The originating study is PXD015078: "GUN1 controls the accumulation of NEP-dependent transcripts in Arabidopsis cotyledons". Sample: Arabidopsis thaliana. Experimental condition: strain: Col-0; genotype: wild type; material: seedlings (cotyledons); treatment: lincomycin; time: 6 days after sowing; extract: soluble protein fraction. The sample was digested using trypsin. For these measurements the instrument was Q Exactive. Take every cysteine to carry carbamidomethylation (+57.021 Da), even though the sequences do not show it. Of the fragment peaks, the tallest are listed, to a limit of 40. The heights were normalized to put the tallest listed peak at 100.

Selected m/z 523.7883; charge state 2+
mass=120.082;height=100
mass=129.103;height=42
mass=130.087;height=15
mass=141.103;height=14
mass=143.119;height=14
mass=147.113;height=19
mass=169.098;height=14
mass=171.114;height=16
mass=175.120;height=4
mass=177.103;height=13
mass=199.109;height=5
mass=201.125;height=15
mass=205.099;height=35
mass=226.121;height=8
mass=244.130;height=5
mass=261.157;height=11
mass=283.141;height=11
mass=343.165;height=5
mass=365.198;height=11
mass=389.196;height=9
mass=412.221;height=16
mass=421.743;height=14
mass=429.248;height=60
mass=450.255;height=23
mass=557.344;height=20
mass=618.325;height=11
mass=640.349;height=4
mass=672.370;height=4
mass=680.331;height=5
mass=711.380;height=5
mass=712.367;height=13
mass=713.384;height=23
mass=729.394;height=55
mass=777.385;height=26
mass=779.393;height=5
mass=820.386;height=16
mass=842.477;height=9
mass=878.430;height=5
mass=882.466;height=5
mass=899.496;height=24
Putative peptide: FGLGDKPANK
Est. probability: 99%
Runners-up: none in contention
Theoretical neutral mass: 1045.5556 Da | Error: +6.1 ppm | Backbone bonds with an ion: 8 of 9 | Neutral mass: 1045.562 Da | Order not shown by the fragments: P7-A8
Assigned peaks: immonium F = 120.08 | y_4 = 429.25 | y_7 = 729.39 | y_1-18 = 129.10 | b_2 = 205.10 | y_9 = 899.50 | y_9^2 = 450.26 | y_5 = 557.34 | y_1 = 147.11 | y_4-17 = 412.22 | int(GL) = 171.11 | y_1-17 = 130.09 | int(GL-28) = 143.12 | int(PA) = 169.10 | y_8^2 = 421.74 | int(PA-28) = 141.10 | a_2 = 177.10 | y_7-17 = 712.37 | y_7^2 = 365.20 | int(PAN) = 283.14 | y_2 = 261.16 | b_6 = 618.33 | y_8 = 842.48 | y_7-18 = 711.38 | y_2-17 = 244.13 | int(GLGD) = 343.17 | y_9-17 = 882.47 | y_6 = 672.37